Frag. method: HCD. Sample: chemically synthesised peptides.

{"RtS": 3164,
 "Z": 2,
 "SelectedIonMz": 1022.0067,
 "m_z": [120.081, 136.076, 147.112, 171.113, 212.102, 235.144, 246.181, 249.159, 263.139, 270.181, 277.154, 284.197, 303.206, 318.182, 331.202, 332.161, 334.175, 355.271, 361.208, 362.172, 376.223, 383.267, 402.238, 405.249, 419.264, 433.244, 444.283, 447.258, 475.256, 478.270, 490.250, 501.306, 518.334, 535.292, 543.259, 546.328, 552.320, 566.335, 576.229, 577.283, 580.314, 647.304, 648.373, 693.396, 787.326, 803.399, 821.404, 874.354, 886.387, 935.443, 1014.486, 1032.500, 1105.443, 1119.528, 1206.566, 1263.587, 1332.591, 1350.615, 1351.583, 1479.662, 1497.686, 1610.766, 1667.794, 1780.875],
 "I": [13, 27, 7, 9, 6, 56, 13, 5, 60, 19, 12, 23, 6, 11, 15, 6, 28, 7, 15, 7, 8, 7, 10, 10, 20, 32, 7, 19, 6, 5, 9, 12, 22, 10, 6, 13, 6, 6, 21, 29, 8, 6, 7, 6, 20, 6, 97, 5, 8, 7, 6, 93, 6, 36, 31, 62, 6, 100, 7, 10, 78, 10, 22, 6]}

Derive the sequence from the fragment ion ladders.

The precursor at m/z 1022.0067 with charge 2+ has a neutral mass of 2041.999 Da.

y ladder, starting at 19.018 for water plus a proton, read from the C-terminus:
y1 147.112: +128.094 = K
y2 246.181: +99.069 = V
y3 361.208: +115.027 = D
y4 490.250: +129.042 = E
y5 577.283: +87.033 = S
y7 821.404: +244.121 = a gap (could be F + P, or L/I + M, in either order)
y8 935.443: +114.039 = N
y9 1032.500: +97.057 = P
y10 1119.528: +87.028 = S
y11 1206.566: +87.038 = S
y12 1263.587: +57.021 = G
y13 1350.615: +87.028 = S
y14 1497.686: +147.071 = F
y15 1610.766: +113.080 = L/I
y16 1667.794: +57.028 = G
y17 1780.875: +113.081 = L/I
Gap from the last y ion to MH+: 262.13 = a gap (could be V + Y, in either order)

The b ladder begins at 1.007 (a proton) and is read from the N-terminus:
b2 263.139: +262.132 = a gap (could be V + Y, in either order)
b3 376.223: +113.084 = L/I
b4 433.244: +57.021 = G
b5 546.328: +113.084 = L/I
b6 693.396: +147.068 = F

That gives <262.132>LGLFSGSSPN<244.121>SEDVK; these steps do not settle the rest. Leu and Ile weigh the same, so both are written L.

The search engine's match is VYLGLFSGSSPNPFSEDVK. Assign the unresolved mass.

262.132 Da is VY, whose residues add up to 262.132.
244.121 Da is PF, whose residues add up to 244.121.
Total: 2042.000 Da calculated, 2041.999 Da from the precursor.

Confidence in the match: secure
Fragment annotation:
| m/z | ion |
|---|---|
| 1350.615 | y13 |
| 821.404 | y7 |
| 1032.500 | y9 |
| 1497.686 | y14 |
| 1263.587 | y12 |
| 263.139 | b2 |
| 235.144 | a2 |
| 1119.528 | y10 |
| 433.244 | b4 |
| 1206.566 | y11 |
| 577.283 | y5 |
| 334.175 | YLG internal |
| 136.076 | imm Y |
| 284.197 | LGL internal |
| 518.334 | a5 |
| 1667.794 | y16 |
| 576.229 | PFSED internal |
| 447.258 | YLGL internal |
| 361.208 | y3 |
| 546.328 | b5 |
| 246.181 | y2 |
| 120.081 | imm F |
| 277.154 | YL internal |
| 318.182 | GLF internal |
| 405.249 | a4 |
| 1479.662 | y14-H2O |
| 1610.766 | y15 |
| 171.113 | LG internal |
| 490.250 | y4 |
| 376.223 | b3 |
| 147.112 | y1 |
| 935.443 | y8 |
| 1780.875 | y17 |
| 543.259 | PNPFS internal |
| 1014.486 | y9-H2O |
| 803.399 | y7-H2O |
| 212.102 | PN internal |
| 332.161 | PFS internal |
| 693.396 | b6 |
| 249.159 | YL-CO internal |